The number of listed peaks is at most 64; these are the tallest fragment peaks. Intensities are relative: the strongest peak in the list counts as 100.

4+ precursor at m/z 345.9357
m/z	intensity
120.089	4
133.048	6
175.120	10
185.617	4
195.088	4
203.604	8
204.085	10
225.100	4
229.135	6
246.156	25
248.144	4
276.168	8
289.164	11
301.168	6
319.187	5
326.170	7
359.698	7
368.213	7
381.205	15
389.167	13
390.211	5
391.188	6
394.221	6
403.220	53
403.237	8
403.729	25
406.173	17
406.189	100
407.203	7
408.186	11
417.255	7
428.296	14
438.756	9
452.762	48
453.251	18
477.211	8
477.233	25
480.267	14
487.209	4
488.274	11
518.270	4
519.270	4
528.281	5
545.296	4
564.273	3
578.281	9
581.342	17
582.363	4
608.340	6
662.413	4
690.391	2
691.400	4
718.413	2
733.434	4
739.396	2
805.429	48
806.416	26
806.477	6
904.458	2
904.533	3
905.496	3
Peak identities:
406.189 → y3
403.220 → b7++
452.762 → b8++
805.429 → b7
477.233 → y4
246.156 → y2
381.205 → b3
480.267 → b4
389.167 → y3-NH3
488.274 → b9++
289.164 → b5++
175.120 → y1
326.170 → internal-PLD
394.221 → b7-H2O++
225.100 → b2
662.413 → a6
690.391 → b6
Ranked matches:
  SHRVPLDVAC[Carbamidomethyl]AR (confidence 0.99)
Monoisotopic mass: 1379.7092 Da | Mass error: +3.2 ppm | Explained intensity: 55% | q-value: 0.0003 | Organism: Homo sapiens | Order not fixed by the main ion series: S1-H2

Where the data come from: The sample was obtained from Homo sapiens. Conditions of this sample: strain: TIG-120; material: dermal fibroblast cells. The digesting enzyme was trypsin. The peptides were measured on TripleTOF 5600.